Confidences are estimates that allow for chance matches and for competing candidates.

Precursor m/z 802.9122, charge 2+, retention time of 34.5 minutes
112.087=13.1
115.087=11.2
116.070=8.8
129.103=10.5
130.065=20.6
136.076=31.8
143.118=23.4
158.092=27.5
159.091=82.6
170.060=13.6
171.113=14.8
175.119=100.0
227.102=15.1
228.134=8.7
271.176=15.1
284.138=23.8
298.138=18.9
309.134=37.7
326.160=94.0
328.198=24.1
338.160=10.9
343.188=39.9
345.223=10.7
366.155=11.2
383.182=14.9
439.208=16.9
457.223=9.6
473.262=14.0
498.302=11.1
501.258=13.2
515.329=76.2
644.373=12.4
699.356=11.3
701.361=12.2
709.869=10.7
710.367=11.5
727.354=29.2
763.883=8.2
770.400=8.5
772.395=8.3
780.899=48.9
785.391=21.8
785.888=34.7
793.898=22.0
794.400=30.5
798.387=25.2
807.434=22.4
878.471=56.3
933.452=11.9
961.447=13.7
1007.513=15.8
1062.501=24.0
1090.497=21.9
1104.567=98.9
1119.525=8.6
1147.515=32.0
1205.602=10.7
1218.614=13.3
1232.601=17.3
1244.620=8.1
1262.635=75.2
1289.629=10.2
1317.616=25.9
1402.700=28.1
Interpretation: WRGTPEAYEGLGIR, 99%
Modified residues: none; Chemical formula: C72H109N21O21; Share of listed intensity explained: 77%; Bond coverage: 13 of 13; Order not fixed by the main ion series: none
Fragment annotation: 175.119 -> y1; 1104.567 -> y10; 326.160 -> b2-NH3; 159.091 -> immonium W; 515.329 -> y5; 1262.635 -> y12; 878.471 -> y8; 343.188 -> b2; 1147.515 -> b10; 136.076 -> immonium Y; 794.400 -> prec-NH3++; 727.354 -> b6; 158.092 -> y1-NH3; 1317.616 -> b12; 798.387 -> b7; 328.198 -> y3-NH3; 1062.501 -> a9; 143.118 -> int. GL-CO; 807.434 -> y7; 793.898 -> prec-H2O++; 1090.497 -> b9; 298.138 -> int. PEA; 1007.513 -> y9; 227.102 -> int. PE; 271.176 -> y2-NH3; 383.182 -> b3-NH3; 171.113 -> int. GL; 473.262 -> a4; 961.447 -> b8; 501.258 -> b4; 112.087 -> immonium R-NH3; 644.373 -> y6; 701.361 -> y13-NH3++; 933.452 -> a8; 710.367 -> y13++ isotope; 699.356 -> a6; 498.302 -> y5-NH3; 1205.602 -> y11; 709.869 -> y13++; 345.223 -> y3; 1289.629 -> a12; 228.134 -> int. GLG; 1119.525 -> a10; 1244.620 -> y12-H2O

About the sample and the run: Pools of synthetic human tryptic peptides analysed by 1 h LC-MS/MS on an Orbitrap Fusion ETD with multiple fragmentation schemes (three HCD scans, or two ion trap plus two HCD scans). Sample conditions: run type: standard. The data were collected using HCD fragmentation. The sample consists of synthetic peptides.